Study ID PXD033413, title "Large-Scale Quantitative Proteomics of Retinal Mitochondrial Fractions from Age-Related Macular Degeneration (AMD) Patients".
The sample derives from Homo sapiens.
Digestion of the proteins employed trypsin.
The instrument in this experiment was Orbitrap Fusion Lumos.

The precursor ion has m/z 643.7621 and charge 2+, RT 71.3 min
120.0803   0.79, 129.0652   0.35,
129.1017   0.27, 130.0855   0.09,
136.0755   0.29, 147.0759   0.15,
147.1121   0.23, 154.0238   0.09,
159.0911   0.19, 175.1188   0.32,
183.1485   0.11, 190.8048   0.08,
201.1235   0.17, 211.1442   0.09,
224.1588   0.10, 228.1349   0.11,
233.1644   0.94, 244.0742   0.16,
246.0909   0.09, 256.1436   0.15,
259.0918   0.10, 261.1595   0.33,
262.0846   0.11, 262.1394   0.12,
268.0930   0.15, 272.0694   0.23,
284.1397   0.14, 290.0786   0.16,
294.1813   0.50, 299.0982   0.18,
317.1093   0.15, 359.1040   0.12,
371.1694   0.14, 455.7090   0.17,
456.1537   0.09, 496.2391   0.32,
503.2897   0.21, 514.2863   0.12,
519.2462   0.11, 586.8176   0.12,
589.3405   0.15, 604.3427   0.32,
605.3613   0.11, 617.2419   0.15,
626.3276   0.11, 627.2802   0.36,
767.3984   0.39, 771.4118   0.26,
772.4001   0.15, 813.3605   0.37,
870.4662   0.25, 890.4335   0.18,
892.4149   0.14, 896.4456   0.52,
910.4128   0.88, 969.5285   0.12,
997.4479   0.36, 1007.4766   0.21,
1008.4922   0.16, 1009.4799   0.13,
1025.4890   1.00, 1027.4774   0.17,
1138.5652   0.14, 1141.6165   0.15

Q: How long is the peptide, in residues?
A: A total of 10 residues.

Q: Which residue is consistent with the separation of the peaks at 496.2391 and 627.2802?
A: The spacing of 131.0411 matches methionine (M), whose residue mass is 131.0405.

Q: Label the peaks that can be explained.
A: y1 at 147.1121, y2 at 294.1813, y4 at 496.2391, y5 at 627.2802, y6 at 813.3605, y7 at 910.4128, y7^2 at 455.7090, y8 at 997.4479, b2 at 290.0786, y1-H2O at 129.1017, y1-NH3 at 130.0855, b2-H2O at 272.0694, b3-H2O at 359.1040, b4-H2O at 456.1537, a2 at 262.0846, internal SPW at 371.1694, internal PWMSD at 617.2419, imm(F) at 120.0803, imm(W) at 159.0911

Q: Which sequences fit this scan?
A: EC[Carbamidomethyl]SPWMSDFK (prob. 99%)
Probably co-isolated: FLEEYTSQLR, 2+, precursor 643.32. Ions: y1 at 175.1188, b2 at 261.1595, y4 at 503.2897, b4 at 519.2462, y5 at 604.3427, y6 at 767.3984, y7 at 896.4456, y8 at 1025.4890, y9 at 1138.5652